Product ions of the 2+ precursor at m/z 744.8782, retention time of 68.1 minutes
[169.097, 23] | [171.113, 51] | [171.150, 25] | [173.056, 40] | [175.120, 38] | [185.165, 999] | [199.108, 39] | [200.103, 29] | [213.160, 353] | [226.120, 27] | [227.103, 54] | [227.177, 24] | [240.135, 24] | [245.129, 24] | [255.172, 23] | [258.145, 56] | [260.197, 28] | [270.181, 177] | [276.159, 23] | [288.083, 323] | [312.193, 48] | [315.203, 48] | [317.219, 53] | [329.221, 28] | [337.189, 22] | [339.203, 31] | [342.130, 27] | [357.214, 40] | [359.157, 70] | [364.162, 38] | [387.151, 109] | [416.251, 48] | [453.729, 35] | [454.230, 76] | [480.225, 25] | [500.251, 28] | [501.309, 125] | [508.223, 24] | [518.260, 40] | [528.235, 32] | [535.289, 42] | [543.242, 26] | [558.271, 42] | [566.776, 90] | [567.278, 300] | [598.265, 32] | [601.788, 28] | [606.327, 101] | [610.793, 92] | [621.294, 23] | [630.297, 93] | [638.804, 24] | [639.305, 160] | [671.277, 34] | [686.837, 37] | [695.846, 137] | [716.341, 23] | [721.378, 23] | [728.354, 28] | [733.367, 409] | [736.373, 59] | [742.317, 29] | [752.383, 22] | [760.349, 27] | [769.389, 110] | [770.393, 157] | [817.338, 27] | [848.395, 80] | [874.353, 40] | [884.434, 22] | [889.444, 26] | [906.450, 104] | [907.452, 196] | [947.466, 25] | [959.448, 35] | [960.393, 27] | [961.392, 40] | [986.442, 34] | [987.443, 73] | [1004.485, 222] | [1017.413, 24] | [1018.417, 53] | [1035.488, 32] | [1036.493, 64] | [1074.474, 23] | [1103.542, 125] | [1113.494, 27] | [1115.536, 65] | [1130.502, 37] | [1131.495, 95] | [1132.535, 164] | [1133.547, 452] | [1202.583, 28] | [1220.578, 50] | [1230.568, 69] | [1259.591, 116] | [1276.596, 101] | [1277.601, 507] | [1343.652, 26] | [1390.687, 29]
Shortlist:
- VIGSPEHYAW[Dioxidation]GIK - 0.90
Modifications: dioxidation on W10 | Molecular formula: C69H101N17O20 | Error: +0.7 ppm | Backbone bonds with an ion: 10 of 12 | Residues whose order the peaks leave open: V1-I2, I12-K13
Peaks accounted for: 185.165 = a2, 213.160 = b2, 240.135 = int(IGS-H2O), 258.145 = int(IGS), 260.197 = y2, 270.181 = b3, 317.219 = y3, 329.221 = a4, 339.203 = b4-H2O, 357.214 = b4, 364.162 = int(PEH), 453.729 = y7++, 518.260 = y4-NH3, 535.289 = y4, 566.776 = y9++, 598.265 = int(PEHYA), 606.327 = y5, 638.804 = y11++, 686.837 = y12-NH3++, 736.373 = parent-NH3++, 769.389 = y6, 906.450 = y7, 1035.488 = y8, 1132.535 = y9, 1276.596 = y11

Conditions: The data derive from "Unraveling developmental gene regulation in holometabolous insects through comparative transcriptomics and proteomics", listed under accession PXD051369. Organism of origin: Bombyx mori. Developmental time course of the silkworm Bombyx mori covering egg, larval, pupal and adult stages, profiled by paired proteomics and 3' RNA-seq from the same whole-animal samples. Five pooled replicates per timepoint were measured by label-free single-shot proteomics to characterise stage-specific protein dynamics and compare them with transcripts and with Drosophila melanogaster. Recorded for this sample: material: whole animal; time: egg, freshly laid (white); stage: egg. The protein sample was treated with trypsin for digestion. The fragmentation method was HCD, and the measurements were made on Orbitrap Exploris 480.